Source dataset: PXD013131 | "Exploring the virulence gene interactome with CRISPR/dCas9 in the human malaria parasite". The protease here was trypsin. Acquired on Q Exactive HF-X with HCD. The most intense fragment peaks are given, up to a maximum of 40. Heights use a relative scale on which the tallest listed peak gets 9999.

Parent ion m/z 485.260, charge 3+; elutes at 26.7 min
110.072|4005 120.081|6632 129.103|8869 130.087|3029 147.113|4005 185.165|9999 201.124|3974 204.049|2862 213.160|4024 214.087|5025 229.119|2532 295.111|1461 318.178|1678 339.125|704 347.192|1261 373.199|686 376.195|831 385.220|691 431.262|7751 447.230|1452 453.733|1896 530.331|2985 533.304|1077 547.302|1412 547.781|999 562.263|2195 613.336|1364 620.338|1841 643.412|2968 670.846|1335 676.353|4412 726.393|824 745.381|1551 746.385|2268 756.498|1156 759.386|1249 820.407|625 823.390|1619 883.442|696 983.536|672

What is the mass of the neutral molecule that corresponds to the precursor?
The expression (m/z − 1.00728) × 3 evaluates to 1452.758 Da.

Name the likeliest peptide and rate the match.
1) IDLEEKNINHTK [0.99]

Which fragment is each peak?
m/z 110.07: Imm-H
m/z 129.10: y1-H2O
m/z 130.09: y1-NH3
m/z 147.11: y1
m/z 201.12: a2
m/z 229.12: b2
m/z 385.22: y3
m/z 547.78: y9-H2O 2+
m/z 613.34: y10 2+
m/z 670.85: y11 2+
m/z 726.39: y6
m/z 983.54: y8